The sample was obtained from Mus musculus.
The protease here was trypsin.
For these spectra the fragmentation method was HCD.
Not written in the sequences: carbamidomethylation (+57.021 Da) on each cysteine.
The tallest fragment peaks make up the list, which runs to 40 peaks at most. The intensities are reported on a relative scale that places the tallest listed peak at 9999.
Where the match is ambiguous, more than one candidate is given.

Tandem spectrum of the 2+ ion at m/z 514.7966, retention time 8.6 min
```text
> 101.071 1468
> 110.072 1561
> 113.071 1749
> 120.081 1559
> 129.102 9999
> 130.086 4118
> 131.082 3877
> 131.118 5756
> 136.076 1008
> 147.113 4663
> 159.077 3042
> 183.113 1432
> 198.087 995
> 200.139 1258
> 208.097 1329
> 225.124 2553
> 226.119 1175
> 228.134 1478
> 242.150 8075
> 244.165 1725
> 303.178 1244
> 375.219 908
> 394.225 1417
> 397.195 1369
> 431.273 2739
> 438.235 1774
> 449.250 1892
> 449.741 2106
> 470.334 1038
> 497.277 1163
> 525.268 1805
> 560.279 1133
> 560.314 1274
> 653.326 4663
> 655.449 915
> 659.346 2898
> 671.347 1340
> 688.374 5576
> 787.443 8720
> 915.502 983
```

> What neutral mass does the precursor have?
From (m/z − 1.00728) × 2 we get 1027.579 Da.

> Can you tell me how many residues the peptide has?
Its length is 8 residues.

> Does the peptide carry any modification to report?
No, nothing to report.

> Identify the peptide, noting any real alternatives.
LQVQEQRK (firm)

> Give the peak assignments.
147.113,y1
431.273,y3
560.314,y4
688.374,y5
787.443,y6
394.225,y6++
915.502,y7
242.150,b2
129.102,y1-H2O
130.086,y1-NH3
671.347,y5-NH3
449.250,y7-H2O++
449.741,y7-NH3++
225.124,b2-NH3
200.139,internal-QV-CO
228.134,internal-QV
101.071,imm. Q

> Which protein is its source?
Transmembrane protein 9B (Tmem9b, Q9JJR8), residues 182 to 189 (other genes whose proteins hold it: 1).

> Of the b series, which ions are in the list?
b2.

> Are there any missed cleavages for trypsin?
1 found, after R7.

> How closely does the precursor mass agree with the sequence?
Calculated m/z: 514.7960; error: +1.2 ppm.